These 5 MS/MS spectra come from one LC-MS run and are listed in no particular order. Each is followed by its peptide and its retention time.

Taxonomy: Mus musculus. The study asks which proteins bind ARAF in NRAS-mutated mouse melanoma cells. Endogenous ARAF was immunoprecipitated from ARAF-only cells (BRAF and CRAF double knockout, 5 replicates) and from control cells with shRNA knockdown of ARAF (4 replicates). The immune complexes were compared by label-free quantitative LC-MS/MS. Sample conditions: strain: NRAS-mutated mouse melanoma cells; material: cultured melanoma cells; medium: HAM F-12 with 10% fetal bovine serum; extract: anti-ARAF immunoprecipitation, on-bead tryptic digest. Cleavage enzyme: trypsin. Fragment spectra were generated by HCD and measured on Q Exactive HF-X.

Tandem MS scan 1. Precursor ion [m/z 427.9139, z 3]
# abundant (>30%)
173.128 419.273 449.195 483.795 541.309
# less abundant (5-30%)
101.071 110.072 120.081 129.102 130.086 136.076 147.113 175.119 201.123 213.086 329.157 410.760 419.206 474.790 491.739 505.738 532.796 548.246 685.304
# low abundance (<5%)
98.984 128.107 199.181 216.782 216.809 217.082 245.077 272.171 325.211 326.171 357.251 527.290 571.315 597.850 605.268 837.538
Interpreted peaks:
ion	m/z
a_2	173.128
y_1	175.119
b_2	201.123
int DE-CO	217.082
int DE	245.077
y_2	272.171
y_7-NH3²⁺	410.760
y_7²⁺	419.273
y_8-H2O²⁺	474.790
y_8²⁺	483.795
y_9-NH3²⁺	532.796
y_9²⁺	541.309
y_10²⁺	597.850
y_7	837.538
Best hit: SLDEPALKRPR
Estimated confidence: 0.99
Retention time: 27.1 min

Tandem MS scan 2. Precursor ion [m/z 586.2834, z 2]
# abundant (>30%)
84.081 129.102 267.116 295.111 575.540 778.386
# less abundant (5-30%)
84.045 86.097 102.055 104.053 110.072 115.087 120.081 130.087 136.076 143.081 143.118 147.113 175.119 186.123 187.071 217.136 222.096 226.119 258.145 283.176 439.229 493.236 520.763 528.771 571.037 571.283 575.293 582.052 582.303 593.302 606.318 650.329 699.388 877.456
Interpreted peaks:
ion	m/z
imm E-H2O	84.045
imm K-NH3	84.081
imm E	102.055
imm M	104.053
y_1-H2O	129.102
y_1-NH3	130.087
imm Y	136.076
y_1	147.113
y_2-H2O	258.145
a_2	267.116
b_2	295.111
y_7²⁺	439.229
y_8²⁺	520.763
y_5	650.329
y_6	778.386
y_7	877.456
Best hit: MYVQSRMEK
Estimated confidence: 0.99
Retention time: 24.1 min

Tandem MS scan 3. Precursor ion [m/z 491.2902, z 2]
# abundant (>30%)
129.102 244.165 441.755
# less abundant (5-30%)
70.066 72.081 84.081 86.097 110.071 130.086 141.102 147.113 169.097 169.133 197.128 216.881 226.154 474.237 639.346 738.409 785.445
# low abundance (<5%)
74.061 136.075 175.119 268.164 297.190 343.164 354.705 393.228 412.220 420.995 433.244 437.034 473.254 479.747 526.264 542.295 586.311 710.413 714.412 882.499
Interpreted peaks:
ion	m/z
imm P	70.066
imm V	72.081
imm K-NH3	84.081
imm L/I	86.097
y_1-H2O	129.102
y_1-NH3	130.086
int PA-CO	141.102
y_1	147.113
int PA	169.097
a_2	169.133
b_2	197.128
y_2-H2O	226.154
y_2	244.165
b_3	268.164
int PAK	297.190
y_7²⁺	393.228
int PAKD	412.220
y_8-NH3²⁺	433.244
y_8²⁺	441.755
y_5	586.311
int PAKDNI	639.346
a_7	710.413
y_6	714.412
b_7	738.409
y_7	785.445
y_8	882.499
Best hit: VPAKDNIPK
Estimated confidence: 0.99
Retention time: 21.3 min

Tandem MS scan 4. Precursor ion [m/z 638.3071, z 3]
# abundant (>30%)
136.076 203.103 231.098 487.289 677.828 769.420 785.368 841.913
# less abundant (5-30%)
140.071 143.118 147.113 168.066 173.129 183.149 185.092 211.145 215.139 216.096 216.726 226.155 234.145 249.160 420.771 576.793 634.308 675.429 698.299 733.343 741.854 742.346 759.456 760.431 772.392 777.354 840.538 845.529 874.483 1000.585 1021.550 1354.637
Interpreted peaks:
ion	m/z
y_1	147.113
a_2	203.103
int SQ	216.096
b_2	231.098
y_2	234.145
y_9²⁺	576.793
y_10²⁺	634.308
y_11²⁺	677.828
y_12-NH3²⁺	733.343
y_12²⁺	741.854
y_6	759.456
y_13²⁺	785.368
y_14²⁺	841.913
y_7	874.483
y_8	1021.550
y_11	1354.637
Best hit: TELSQSDMFDQRLQSK
Estimated confidence: 0.99
Retention time: 49.6 min

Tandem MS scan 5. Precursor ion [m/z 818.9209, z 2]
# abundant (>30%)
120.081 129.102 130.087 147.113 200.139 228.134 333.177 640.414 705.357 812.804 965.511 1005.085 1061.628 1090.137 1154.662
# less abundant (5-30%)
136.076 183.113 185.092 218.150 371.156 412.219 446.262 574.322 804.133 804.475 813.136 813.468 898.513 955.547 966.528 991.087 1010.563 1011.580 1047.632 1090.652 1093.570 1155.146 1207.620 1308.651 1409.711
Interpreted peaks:
ion	m/z
imm F	120.081
y_1-H2O	129.102
y_1-NH3	130.087
y_1	147.113
a_2	200.139
y_2	218.150
b_2	228.134
b_4-H2O	412.219
y_4	446.262
y_5	574.322
y_6	705.357
y_8	965.511
y_9	1093.570
y_10	1207.620
y_11	1308.651
y_12	1409.711
Best hit: NLTTNQFLMQEVAK
Estimated confidence: 0.99
Retention time: 66.0 min